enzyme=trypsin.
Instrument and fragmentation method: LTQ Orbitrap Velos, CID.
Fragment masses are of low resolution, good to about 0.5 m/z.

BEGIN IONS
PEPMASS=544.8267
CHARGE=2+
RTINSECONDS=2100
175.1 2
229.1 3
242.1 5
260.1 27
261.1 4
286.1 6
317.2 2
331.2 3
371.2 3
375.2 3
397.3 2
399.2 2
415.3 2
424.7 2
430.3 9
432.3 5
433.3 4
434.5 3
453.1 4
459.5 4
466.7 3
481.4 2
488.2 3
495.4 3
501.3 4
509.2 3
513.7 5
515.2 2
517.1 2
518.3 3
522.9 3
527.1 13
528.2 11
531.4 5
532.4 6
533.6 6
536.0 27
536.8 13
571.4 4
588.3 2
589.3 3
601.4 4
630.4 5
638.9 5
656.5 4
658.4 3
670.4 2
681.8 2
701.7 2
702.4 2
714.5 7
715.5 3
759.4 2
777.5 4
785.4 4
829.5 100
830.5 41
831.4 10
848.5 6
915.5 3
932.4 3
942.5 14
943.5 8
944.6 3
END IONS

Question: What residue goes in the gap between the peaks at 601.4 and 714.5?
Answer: A difference of 113.1 is observed; it matches leucine or isoleucine (L/I), residue mass 113.1.

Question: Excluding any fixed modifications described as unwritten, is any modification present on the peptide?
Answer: No modification to report.

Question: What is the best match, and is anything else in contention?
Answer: RIYPAIDIK (confidence 0.99)

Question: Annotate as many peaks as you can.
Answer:
260.1	y2+
375.2	y3+
656.5	y6+
601.4	b5+
714.5	b6+
829.5	b7+
942.5	b8+
415.3	b3-H2O+
536.0	p-H2O++
715.5	b6+ isotope
830.5	b7+ isotope
943.5	b8+ isotope